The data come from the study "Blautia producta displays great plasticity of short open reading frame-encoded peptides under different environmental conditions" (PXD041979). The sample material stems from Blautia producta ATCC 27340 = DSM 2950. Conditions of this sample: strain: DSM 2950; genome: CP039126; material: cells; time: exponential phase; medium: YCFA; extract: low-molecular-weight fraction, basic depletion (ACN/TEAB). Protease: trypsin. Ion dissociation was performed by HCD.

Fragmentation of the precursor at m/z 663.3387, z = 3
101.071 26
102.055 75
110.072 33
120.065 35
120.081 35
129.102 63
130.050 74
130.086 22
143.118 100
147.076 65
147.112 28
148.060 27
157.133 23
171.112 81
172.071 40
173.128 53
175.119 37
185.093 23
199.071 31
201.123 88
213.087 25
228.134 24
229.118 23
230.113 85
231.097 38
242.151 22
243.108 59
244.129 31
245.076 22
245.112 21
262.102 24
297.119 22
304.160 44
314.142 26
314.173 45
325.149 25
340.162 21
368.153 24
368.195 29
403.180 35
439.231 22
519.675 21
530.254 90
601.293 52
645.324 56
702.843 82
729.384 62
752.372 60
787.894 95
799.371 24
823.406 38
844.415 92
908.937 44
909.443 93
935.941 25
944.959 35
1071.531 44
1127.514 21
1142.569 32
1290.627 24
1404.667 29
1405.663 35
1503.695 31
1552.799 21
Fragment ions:
* 175.119 = y1 +R
* 304.160 = y2 +E
* 530.254 = y4 +PE
* 601.293 = y5 +A
* 729.384 = y6 +K
* 844.415 = y7 +D
* 1071.531 = y9 +NI
* 1142.569 = y10 +A
* 645.324 = y11++ +F
* 1404.667 = y12 +D
* 702.843 = y12++
* 752.372 = y13++ +V
* 787.894 = y14++ +A
* 823.406 = y15++ +A
* 908.937 = y17++ +GN
* 171.112 = b2 +VA
* 228.134 = b3 +G
* 935.941 = y18-NH3++
* 325.149 = b4-NH3
* 143.118 = a2
* 172.071 = GN internal
* 201.123 = ID-CO internal
* 229.118 = ID internal
* 242.151 = AAV internal
* 243.108 = AGN internal
* 244.129 = DK internal
* 102.055 = E immonium
* 120.081 = F immonium
* 909.443 = y17++ 13C
* 1405.663 = y12 13C
Interpretation: VAGNAAVDFANIDKAPEER as its M+1 isotope
Assignment confidence: 98%
Mods: none; Explained intensity: 59%; Source protein: Elongation factor Tu (tuf, A0ABX6J9Y3); Residues: 40-58; Taxon: Blautia producta; Stretches of unproven order: V1-A2, N11-I12, P16-E17